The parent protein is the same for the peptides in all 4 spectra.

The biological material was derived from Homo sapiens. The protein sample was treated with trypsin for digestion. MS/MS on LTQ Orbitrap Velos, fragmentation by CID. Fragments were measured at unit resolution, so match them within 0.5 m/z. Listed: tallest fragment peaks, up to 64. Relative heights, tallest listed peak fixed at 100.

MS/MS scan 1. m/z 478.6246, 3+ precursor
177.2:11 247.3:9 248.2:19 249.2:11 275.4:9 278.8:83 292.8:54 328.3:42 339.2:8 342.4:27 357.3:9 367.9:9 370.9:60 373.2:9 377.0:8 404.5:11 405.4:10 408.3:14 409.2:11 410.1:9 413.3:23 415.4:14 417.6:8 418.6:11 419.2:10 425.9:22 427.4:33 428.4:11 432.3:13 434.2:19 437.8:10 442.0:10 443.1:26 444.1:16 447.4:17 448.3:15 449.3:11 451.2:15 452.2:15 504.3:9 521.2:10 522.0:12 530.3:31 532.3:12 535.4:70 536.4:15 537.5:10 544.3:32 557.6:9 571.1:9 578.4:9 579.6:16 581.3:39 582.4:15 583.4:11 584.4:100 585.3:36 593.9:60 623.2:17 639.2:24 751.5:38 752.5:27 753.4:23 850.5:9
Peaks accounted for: [(581.3, "y5"), (751.5, "y7 +GI"), (850.5, "y8 +V"), (425.9, "y8²⁺"), (584.4, "b5"), (292.8, "b5²⁺"), (342.4, "b6²⁺ +V"), (370.9, "b7²⁺ +G"), (427.4, "b8²⁺ +I"), (544.3, "b10²⁺ +SF"), (593.9, "b11²⁺ +V"), (373.2, "b3-NH3"), (535.4, "b10-H2O²⁺"), (248.2, "y2 or a2"), (582.4, "y5 M+1"), (585.3, "b5 M+1")]
Best candidate: LR(+6.02)NGHVGISFVPK(+4.03) (0.99)

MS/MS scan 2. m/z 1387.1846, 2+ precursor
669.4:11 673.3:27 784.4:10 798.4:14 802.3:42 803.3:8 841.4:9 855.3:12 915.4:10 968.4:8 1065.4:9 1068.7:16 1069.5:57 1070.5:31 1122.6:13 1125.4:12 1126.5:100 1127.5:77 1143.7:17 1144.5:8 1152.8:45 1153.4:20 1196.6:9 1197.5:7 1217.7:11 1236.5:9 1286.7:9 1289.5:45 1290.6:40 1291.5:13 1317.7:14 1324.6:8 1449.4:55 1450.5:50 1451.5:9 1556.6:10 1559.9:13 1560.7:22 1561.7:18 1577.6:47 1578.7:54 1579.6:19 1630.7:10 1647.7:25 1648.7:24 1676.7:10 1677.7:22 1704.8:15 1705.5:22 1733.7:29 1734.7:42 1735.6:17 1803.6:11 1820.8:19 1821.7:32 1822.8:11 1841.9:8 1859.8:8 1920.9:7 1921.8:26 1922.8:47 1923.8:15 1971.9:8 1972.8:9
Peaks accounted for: [(673.3, "y6"), (802.3, "y7 +E"), (915.4, "y8 +I"), (1069.5, "y10 +PG"), (1126.5, "y11 +G"), (1289.5, "y12 +Y"), (1577.6, "y14 +QC(+57.02)"), (1676.7, "y15 +V"), (1733.7, "y16 +G"), (1820.8, "y17 +S"), (1921.8, "y18 +T"), (1068.7, "y20²⁺ +VD"), (1152.8, "y22²⁺ +PA"), (1196.6, "b12"), (1324.6, "b13 +Q"), (1647.7, "b15 +C(+57.02)Y"), (1704.8, "b16 +G"), (1971.9, "b19 +PGI"), (784.4, "y7-H2O"), (1560.7, "y14-NH3"), (1630.7, "b15-NH3"), (1841.9, "b18-NH3"), (803.3, "y7 M+1"), (1070.5, "y10 M+1"), (1127.5, "y11 M+1"), (1197.5, "b12 M+1"), (1290.6, "y12 M+1"), (1561.7, "y14-NH3 M+1"), (1578.7, "y14 M+1"), (1648.7, "b15 M+1"), (1972.8, "b19 M+1")]
Best candidate: LQVEPAVDTSGVQC(+57.02)YGPGIEGQGVFR(+10.01) (0.99)

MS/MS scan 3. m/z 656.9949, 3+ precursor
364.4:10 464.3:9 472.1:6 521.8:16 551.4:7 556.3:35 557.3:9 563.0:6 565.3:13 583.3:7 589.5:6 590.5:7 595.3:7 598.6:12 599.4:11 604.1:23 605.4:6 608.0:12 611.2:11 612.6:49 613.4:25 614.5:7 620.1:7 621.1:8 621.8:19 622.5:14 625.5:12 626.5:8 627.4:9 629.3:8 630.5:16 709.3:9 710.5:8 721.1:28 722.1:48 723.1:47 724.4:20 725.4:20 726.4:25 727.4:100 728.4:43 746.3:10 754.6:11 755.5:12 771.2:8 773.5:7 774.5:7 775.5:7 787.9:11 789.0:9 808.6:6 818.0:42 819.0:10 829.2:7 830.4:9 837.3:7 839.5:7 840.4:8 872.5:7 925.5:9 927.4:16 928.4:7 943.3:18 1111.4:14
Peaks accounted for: [(630.5, "y5"), (727.4, "y6 +P"), (364.4, "y6²⁺"), (840.4, "y7 +I"), (927.4, "y8 +S"), (464.3, "y8²⁺"), (830.4, "y15²⁺"), (556.3, "b5"), (829.2, "b7 +SW"), (943.3, "b9 +GG"), (472.1, "b9²⁺"), (521.8, "b10²⁺ +V"), (565.3, "b11²⁺ +S"), (621.8, "b12²⁺ +I"), (709.3, "y6-H2O"), (557.3, "b5 M+1"), (728.4, "y6 M+1"), (928.4, "y8 M+1")]
Best candidate: HTAM(+15.99)VSWGGVSIPNSPFR(+10.01) (0.99)

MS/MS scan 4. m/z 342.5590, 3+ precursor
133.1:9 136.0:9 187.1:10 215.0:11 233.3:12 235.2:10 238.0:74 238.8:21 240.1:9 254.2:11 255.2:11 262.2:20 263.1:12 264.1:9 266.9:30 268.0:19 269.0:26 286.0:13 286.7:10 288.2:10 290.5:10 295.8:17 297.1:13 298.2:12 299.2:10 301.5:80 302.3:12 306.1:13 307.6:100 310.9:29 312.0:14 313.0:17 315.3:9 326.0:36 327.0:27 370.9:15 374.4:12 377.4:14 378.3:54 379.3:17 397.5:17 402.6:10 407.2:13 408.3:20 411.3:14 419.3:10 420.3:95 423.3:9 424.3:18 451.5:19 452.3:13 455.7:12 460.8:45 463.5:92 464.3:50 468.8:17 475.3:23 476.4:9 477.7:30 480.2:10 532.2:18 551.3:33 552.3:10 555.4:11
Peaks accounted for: [(378.3, "y4"), (475.3, "y5 +P"), (238.0, "y5²⁺"), (532.2, "y6 +G"), (266.9, "y6²⁺"), (463.5, "y9²⁺ +K(+4.03)VY"), (551.3, "b5"), (136.0, "Y immonium"), (379.3, "y4 M+1"), (476.4, "y5 M+1"), (552.3, "b5 M+1")]
Best candidate: VK(+4.03)VYGPGVAK(+4.03) (0.95)

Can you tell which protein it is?
Filamin-A (FLNA, P21333).